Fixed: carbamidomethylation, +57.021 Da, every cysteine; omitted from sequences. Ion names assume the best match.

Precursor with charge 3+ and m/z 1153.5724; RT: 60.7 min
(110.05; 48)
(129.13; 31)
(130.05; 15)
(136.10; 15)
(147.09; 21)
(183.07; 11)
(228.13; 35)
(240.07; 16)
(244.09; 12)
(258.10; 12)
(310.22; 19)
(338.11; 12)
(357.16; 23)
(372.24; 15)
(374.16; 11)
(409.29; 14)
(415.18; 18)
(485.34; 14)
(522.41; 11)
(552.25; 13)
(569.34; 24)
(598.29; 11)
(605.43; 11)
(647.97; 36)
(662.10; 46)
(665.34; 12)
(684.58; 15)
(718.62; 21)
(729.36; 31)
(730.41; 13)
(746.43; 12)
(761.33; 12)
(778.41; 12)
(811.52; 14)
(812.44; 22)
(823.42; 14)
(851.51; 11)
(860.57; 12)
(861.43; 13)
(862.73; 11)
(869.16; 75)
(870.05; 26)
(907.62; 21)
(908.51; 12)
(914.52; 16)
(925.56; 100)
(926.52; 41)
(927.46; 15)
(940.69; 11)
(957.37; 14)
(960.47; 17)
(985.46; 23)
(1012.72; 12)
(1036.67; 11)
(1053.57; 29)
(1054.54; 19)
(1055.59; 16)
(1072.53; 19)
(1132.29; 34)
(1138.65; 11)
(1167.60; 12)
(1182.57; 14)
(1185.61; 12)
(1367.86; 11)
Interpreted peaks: 147.09 y1+, 310.22 y2+, 569.34 y5+, 729.36 y6+, 1053.57 y9+, 1182.57 y10+, 1367.86 y12+, 684.58 y12++, 1012.72 y17++, 228.13 b2+, 357.16 b3+, 485.34 b4+, 914.52 b7+, 985.46 b8+, 1072.53 b9+, 1185.61 b10+, 662.10 b11++, 718.62 b12++, 811.52 b13++, 869.16 b14++, 129.13 y1-H2O+, 552.25 y5-NH3+, 1167.60 b10-H2O+, 925.56 y8+ or b15++, 110.05 imm. H, 136.10 imm. Y, 730.41 y6+ isotope
Best match: LNEQYEHASIHLWDLLEGKEKPVCGTTYK - near certain
Formula: C155H236N40O48S | Calculated mass: 3457.6976 Da | Mass error: -0.7 ppm | Explained intensity: 55% | Backbone bonds with an ion: 18 of 28 | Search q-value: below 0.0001 | Organism: Mus musculus | Observed mass: 3457.695 Da | Residues the ladder does not order: L1-N2, Y5-H7, L15-E17, G18-K19, K21-V23, G25-T27

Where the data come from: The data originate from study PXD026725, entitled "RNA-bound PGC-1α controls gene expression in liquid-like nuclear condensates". Sample origin: Mus musculus. The study asks how the C-terminal domain of the transcriptional coactivator PGC-1α binds RNA and assembles protein complexes in muscle cells. Recombinant His-tagged PGC-1α CTD was used to pull down interacting proteins from C2C12 myotube nuclear extracts, with or without RNase treatment, against no-bait controls; TMT proteomics was also performed. The digest was prepared with trypsin. The fragment scans are low resolution (about ±0.5 m/z).